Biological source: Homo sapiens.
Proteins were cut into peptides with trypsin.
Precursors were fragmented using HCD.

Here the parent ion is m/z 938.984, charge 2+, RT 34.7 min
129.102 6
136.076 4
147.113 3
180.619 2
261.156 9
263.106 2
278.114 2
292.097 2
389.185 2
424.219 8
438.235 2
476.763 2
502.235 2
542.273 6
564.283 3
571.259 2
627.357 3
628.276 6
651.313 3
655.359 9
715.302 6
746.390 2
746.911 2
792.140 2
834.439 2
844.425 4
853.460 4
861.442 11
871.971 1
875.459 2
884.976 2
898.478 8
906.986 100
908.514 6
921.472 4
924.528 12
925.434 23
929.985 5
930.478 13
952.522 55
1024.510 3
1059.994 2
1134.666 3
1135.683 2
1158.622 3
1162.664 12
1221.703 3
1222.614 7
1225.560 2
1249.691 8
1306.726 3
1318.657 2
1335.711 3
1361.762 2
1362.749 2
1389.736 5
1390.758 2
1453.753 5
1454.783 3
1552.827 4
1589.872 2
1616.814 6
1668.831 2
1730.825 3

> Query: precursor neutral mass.
The expression (m/z − 1.00728) × 2 evaluates to 1875.953 Da.

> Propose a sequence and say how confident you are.
  GAQERLPTVPLSGM[Oxidation]YNK, confident, 99%

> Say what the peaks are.
147.113 y1
261.156 y2
424.219 y3
571.259 y4
628.276 y5
715.302 y6
925.434 y8
1024.510 y9
1222.614 y11
1335.711 y12
746.390 y13^2
542.273 b5
655.359 b6
853.460 b8
952.522 b9
476.763 b9^2
1162.664 b11
1249.691 b12
1306.726 b13
1453.753 b14
1616.814 b15
1730.825 b16
129.102 y1-18
651.313 y6-64
861.442 y8-64
1158.622 y11-64
1318.657 y12-17
627.357 a6
924.528 a9
1134.666 a11
1221.703 a12
906.986 precursor-64^2
929.985 precursor-18^2
930.478 precursor-17^2
278.114 int(YN)
292.097 int(SGM[Oxidation])
502.235 int(PLSGM[Oxidation])
136.076 Imm-Y

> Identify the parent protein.
Ubiquitin domain-containing protein UBFD1 (UBFD1, O14562), residues 208 to 224.

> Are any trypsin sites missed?
The enzyme failed to cut after R5, giving a count of 1.

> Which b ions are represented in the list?
b5, b6, b8, b9, b11, b12, b13, b14, b15 and b16.